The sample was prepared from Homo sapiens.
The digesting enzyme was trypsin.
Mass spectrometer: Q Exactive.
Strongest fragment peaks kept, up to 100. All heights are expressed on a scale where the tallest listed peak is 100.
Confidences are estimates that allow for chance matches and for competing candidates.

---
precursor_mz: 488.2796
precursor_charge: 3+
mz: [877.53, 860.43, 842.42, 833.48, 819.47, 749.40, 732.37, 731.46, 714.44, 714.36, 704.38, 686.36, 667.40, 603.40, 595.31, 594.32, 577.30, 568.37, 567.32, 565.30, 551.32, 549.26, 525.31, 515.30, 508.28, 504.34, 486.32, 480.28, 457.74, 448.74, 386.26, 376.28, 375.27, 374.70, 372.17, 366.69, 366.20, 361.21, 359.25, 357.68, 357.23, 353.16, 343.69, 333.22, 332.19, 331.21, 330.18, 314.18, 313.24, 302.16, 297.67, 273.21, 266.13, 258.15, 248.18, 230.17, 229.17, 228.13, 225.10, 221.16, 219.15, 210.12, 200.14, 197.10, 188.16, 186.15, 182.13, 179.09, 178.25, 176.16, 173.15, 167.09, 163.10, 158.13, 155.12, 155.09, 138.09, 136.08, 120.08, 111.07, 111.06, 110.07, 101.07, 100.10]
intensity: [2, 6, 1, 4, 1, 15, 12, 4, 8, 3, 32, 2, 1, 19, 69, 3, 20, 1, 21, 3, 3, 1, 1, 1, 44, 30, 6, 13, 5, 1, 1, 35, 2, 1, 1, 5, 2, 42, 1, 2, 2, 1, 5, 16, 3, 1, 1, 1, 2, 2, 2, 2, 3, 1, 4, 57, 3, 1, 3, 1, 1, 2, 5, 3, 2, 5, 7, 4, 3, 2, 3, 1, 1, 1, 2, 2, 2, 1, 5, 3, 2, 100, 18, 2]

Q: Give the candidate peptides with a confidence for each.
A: (tmt)-MFSHQVQK(tmt)
ID confidence: near certain, 99%

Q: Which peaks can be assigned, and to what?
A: 376.28 y_1, 504.34 y_2, 603.40 y_3, 731.46 y_4, 361.21 b_1, 508.28 b_2, 595.31 b_3, 732.37 b_4, 366.69 b_4++, 860.43 b_5, 359.25 y_1-NH3, 486.32 y_2-H2O, 714.44 y_4-NH3, 577.30 b_3-H2O, 714.36 b_4-H2O, 357.68 b_4-H2O++, 842.42 b_5-H2O, 333.22 a_1, 480.28 a_2, 567.32 a_3, 704.38 a_4, 197.10 int. SH-CO, 200.14 int. QV-CO, 225.10 int. SH, 228.13 int. QV, 266.13 int. HQ, 353.16 int. SHQ, 372.17 int. FSH, 101.07 immonium Q, 110.07 immonium H, 120.08 immonium F, 230.17 tag ion